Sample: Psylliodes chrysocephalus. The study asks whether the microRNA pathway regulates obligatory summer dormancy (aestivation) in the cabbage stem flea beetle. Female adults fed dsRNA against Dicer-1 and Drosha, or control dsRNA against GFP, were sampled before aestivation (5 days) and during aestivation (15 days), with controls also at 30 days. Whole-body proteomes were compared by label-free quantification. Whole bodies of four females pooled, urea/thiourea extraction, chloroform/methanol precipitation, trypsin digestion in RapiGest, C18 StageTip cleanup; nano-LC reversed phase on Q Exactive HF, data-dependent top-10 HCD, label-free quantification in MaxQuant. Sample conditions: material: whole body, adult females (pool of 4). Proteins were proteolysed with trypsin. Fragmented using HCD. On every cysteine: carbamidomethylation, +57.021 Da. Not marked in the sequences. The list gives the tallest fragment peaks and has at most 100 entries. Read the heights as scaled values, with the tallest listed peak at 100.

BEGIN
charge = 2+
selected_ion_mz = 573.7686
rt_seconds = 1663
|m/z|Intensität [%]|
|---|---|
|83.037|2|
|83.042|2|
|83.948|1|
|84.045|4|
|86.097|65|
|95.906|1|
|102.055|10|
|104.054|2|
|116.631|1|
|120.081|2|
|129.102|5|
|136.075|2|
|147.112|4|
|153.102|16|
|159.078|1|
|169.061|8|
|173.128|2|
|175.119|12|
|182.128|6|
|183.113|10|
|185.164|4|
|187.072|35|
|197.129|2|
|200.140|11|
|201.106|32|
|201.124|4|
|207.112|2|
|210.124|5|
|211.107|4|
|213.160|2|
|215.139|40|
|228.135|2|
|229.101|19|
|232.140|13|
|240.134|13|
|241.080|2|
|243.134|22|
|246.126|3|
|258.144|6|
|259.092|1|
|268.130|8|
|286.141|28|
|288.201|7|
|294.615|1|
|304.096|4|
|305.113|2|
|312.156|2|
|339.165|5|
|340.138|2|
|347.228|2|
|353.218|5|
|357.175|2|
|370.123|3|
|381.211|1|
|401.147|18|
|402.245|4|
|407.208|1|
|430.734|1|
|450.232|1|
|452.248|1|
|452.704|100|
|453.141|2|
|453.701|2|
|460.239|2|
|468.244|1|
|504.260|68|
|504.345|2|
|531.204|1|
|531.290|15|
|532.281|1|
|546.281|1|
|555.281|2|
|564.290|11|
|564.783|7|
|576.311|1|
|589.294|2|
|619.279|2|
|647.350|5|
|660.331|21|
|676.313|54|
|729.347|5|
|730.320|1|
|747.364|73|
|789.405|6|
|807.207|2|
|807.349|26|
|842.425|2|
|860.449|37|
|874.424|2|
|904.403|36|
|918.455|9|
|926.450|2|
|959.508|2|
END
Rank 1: LEPMGDPTMR
Match confidence: 0.99
Alternative assignments: n/a
Mods: none | Chemical formula: C47H79N13O16S2 | Explained intensity: 52% | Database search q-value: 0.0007 | Protein's organism: Psylliodes chrysocephalus | Order not shown by the fragments: L1-E2, G5-D6, T8-M9
Peak annotations: 175.119 -> y1; 407.208 -> y3; 504.260 -> y4; 676.313 -> y6; 807.349 -> y7; 904.403 -> y8; 452.704 -> y8++; 243.134 -> b2; 215.139 -> a2; 201.106 -> internal-PM-CO; 229.101 -> internal-PM; 304.096 -> internal-MGD; 401.147 -> internal-PMGD; 84.045 -> imm E-H2O; 86.097 -> imm L/I; 102.055 -> imm E; 104.054 -> imm M
Looks chimeric with: EGVLSEENLR, charge 2, m/z 573.29; its peaks: 187.072 -> b2; 286.141 -> b3; 288.201 -> y2; 402.245 -> y3; 531.290 -> y4; 660.331 -> y5; 747.364 -> y6; 860.449 -> y7